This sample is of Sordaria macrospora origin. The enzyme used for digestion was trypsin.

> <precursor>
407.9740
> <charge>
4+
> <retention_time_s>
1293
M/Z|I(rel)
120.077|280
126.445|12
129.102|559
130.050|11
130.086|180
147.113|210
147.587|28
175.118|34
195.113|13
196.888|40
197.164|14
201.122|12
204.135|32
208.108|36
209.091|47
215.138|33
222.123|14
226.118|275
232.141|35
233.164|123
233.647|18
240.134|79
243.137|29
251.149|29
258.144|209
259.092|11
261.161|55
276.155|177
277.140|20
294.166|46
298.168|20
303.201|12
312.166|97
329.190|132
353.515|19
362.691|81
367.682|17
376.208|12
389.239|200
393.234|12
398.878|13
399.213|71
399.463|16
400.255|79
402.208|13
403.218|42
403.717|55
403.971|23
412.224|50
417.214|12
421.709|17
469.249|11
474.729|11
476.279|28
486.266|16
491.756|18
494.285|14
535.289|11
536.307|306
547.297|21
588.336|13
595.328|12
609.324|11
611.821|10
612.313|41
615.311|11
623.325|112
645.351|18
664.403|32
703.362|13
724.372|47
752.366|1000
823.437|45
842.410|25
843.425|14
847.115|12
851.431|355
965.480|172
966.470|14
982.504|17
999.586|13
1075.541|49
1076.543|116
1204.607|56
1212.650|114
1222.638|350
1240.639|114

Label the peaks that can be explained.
[(147.113, "y1"), (276.155, "y2"), (389.239, "y3"), (536.307, "y4"), (664.403, "y5"), (294.166, "b2"), (147.587, "b2++"), (393.234, "b3"), (494.285, "b4"), (623.325, "b5"), (312.166, "b5++"), (752.366, "b6"), (851.431, "b7"), (965.480, "b8"), (547.297, "b9++"), (1240.639, "b10"), (129.102, "y1-H2O"), (130.086, "y1-NH3"), (258.144, "y2-H2O"), (277.140, "b2-NH3"), (376.208, "b3-NH3"), (367.682, "b6-H2O++"), (417.214, "b7-H2O++"), (474.729, "b8-NH3++"), (1076.543, "b9-NH3"), (1222.638, "b10-H2O"), (611.821, "b10-H2O++"), (612.313, "b10-NH3++"), (595.328, "a5"), (724.372, "a6"), (823.437, "a7"), (1212.650, "a10"), (403.717, "precursor-NH3++++"), (201.122, "VT internal"), (233.164, "FI-CO internal"), (259.092, "EE internal"), (261.161, "FI internal"), (486.266, "RVTE internal"), (403.971, "precursor-NH3++++ isotope")]

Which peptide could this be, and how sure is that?
HRVTEEVNKFIEK (99%)

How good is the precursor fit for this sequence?
The theoretical value, m/z 407.9743, yields a relative error of -0.8 ppm.

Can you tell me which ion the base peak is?
It is b6 at m/z 752.366: the first 6 residues (HRVTEE), charge 1+.